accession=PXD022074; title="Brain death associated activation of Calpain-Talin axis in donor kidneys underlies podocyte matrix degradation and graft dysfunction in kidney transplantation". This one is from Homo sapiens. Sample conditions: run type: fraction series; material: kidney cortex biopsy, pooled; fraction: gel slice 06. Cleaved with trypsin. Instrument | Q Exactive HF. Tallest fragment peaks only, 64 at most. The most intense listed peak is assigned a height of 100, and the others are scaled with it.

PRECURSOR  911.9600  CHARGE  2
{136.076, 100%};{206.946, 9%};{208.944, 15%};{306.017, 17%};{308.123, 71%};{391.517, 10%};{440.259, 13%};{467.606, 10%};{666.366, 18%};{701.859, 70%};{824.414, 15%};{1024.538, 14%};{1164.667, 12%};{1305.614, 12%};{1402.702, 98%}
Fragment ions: Y immonium (136.076); b3 (308.123); y4 (440.259); y6 (666.366); y14²⁺ (701.859); y8 (824.414); y10 (1024.538); y14 (1402.702)
First choice: SGYIPSGHSLGTPEPAPR
ID confidence: 90%
Matched intensity: 82%
Bonds covered: 6 of 17
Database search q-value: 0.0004
Protein: Tensin-1 (TNS1, Q9HBL0)
Location: 889-906
Taxon: Homo sapiens
Stretches of unproven order: S1-Y3, P5-H8, S9-L10, G11-T12, P13-E14, P15-R18